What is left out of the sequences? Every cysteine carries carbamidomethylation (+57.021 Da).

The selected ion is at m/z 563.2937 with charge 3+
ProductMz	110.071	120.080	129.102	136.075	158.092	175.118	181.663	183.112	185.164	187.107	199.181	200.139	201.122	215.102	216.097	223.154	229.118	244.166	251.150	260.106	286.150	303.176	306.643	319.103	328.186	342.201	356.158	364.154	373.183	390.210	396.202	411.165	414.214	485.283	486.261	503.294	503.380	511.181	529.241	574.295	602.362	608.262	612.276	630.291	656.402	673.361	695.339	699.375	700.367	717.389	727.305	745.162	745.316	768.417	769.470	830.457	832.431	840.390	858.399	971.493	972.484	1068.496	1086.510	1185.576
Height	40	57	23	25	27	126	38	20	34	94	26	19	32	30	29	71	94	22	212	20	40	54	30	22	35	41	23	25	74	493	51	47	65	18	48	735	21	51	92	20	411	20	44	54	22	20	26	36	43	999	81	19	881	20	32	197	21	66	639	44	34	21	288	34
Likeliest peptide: HLYDTDLLDVLSQR
Confidence in the match: high
Modified residues: none; Formula: C74H118N20O25; Precursor error: +0.9 ppm; Matched intensity: 87%; Bond coverage: 12 of 13; Protein's organism: Mycobacterium tuberculosis; Stretches of unproven order: H1-L2
Matched peaks: 175.118 is y1, 303.176 is y2, 390.210 is y3, 503.294 is y4, 602.362 is y5, 717.389 is y6, 251.150 is b2, 414.214 is b3, 529.241 is b4, 630.291 is b5, 745.316 is b6, 858.399 is b7, 1086.510 is b9, 1185.576 is b10, 158.092 is y1-NH3, 286.150 is y2-NH3, 373.183 is y3-NH3, 485.283 is y4-H2O, 699.375 is y6-H2O, 700.367 is y6-NH3, 396.202 is b3-H2O, 612.276 is b5-H2O, 306.643 is b5-H2O(2+), 727.305 is b6-H2O, 364.154 is b6-H2O(2+), 840.390 is b7-H2O, 1068.496 is b9-H2O, 223.154 is a2, 183.112 is int(LS-H2O), 187.107 is int(DV-CO), 201.122 is int(LS), 215.102 is int(DV), 216.097 is int(SQ), 229.118 is int(DL), 328.186 is int(LDV), 342.201 is int(DLL), 110.071 is imm(H), 136.075 is imm(Y)

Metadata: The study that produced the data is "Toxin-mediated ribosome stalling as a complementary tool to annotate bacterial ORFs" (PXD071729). The analysed material came from Mycobacterium tuberculosis H37Rv. enzyme=trypsin. Data were collected on Orbitrap Eclipse.